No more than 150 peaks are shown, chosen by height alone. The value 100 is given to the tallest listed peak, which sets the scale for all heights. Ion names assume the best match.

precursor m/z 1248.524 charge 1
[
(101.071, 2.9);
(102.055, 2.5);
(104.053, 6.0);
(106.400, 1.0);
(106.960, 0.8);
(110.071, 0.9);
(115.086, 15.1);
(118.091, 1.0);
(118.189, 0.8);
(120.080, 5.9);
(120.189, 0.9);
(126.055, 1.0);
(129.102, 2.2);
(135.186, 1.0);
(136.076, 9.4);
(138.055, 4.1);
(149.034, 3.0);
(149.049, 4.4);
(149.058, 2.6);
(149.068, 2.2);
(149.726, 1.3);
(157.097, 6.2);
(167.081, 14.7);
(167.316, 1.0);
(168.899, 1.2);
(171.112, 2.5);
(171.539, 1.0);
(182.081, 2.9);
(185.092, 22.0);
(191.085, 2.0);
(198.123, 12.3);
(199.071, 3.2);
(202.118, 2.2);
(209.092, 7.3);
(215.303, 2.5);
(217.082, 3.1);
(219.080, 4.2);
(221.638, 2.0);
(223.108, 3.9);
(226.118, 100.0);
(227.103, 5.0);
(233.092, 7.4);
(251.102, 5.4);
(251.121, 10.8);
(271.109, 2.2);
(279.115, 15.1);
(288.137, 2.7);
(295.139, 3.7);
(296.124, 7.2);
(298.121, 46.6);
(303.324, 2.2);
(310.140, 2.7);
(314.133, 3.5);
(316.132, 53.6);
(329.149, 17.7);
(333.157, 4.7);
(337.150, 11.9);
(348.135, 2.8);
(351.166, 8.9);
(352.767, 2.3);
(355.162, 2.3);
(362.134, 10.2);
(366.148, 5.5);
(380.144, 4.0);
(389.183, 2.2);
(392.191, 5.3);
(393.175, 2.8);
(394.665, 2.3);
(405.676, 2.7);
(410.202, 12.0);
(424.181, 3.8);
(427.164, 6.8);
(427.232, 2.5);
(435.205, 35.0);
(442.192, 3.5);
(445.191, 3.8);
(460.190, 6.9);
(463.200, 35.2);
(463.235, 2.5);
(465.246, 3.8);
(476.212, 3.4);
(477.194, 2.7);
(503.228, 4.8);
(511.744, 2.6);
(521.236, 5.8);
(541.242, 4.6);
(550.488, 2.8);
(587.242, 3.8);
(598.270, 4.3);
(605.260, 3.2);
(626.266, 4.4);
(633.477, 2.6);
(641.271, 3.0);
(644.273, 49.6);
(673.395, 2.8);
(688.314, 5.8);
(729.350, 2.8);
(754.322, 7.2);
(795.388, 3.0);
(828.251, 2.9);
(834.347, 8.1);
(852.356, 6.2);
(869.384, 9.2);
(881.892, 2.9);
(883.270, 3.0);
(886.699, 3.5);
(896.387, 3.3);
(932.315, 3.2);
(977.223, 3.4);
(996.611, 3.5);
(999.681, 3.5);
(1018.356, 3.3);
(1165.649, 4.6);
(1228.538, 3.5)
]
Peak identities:
| m/z | ion |
|---|---|
| 644.27 | y5 |
| 329.15 | y2 |
| 136.08 | imm. Y |
| 869.38 | y7 |
| 754.32 | y6-H2O |
| 460.19 | y3 |
| 852.36 | y7-NH3 |
| 104.05 | imm. M |
| 120.08 | imm. F |
| 251.10 | b2 |
| 626.27 | y5-H2O |
| 380.14 | b3 |
| 223.11 | a2 |
| 587.24 | b5-H2O |
| 605.26 | b5 |
| 101.07 | imm. Q |
| 182.08 | y1 |
| 477.19 | b4 |
| 102.06 | imm. E |
Candidates: {"YSEPQPSMFY": 0.99}
Elemental formula: C58H77N11O18S
Calculated mass: 1247.5169 Da
Share of listed intensity explained: 19%
Bonds covered: 7 of 9
Protein: Rap guanine nucleotide exchange factor 1 (RAPGEF1, Q13905)
Residues: 561-570
Species: Homo sapiens
Order not fixed by the main ion series: Y1-S2, P6-S7

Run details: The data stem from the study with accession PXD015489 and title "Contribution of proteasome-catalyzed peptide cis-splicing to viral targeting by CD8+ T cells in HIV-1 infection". The origin of the sample is Homo sapiens. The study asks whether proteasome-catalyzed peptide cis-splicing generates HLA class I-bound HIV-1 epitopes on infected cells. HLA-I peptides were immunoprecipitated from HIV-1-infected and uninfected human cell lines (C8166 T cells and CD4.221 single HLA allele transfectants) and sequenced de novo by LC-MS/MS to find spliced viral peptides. Sample details: strain: C8166; material: T cell line cells; treatment: uninfected; extract: HLA class I-bound peptides (W6/32 immunoprecipitation). No protease was used to prepare these peptides. The instrument in this experiment was Orbitrap Fusion Lumos.